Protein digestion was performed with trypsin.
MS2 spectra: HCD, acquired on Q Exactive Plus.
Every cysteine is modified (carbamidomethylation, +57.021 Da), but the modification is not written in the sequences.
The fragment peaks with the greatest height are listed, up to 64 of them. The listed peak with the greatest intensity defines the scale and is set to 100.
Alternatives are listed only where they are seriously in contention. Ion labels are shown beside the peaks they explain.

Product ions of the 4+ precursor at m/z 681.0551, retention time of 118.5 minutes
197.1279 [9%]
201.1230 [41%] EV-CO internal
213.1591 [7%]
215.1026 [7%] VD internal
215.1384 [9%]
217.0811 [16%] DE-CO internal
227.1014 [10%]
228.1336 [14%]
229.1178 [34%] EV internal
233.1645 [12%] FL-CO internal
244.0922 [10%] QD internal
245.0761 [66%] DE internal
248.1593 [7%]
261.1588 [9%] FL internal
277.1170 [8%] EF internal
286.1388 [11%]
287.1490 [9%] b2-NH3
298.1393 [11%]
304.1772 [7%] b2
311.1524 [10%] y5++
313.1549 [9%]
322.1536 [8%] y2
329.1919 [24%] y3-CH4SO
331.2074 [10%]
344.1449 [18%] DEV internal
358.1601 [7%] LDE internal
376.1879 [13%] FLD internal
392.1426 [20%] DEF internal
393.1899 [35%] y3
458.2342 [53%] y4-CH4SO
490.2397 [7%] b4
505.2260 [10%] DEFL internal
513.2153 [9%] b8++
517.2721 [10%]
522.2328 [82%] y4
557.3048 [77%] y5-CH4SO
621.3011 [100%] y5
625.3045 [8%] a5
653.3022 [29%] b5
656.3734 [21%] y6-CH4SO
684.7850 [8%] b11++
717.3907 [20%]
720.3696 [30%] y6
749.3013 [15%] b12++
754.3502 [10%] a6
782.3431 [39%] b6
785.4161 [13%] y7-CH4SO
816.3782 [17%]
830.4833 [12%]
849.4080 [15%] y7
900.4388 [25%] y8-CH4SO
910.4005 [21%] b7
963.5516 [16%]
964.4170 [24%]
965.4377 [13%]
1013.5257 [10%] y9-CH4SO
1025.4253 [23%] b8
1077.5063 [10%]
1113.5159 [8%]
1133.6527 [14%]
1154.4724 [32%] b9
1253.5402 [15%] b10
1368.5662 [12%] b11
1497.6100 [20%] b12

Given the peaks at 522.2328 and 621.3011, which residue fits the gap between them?
The residue matching the gap of 99.0683 is valine (V), residue mass 99.0684.

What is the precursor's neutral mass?
2720.191 Da, from (m/z − 1.00728) × 4.

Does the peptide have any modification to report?
Yes, the peptide is modified: oxidation on M21.

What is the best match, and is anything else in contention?
FREGYEQDEVDEFLDEVVEAM(+15.99)R (very high)

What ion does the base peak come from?
Ion y5 is the peak at m/z 621.3011: the last 5 residues (VEAMR), charge 1+.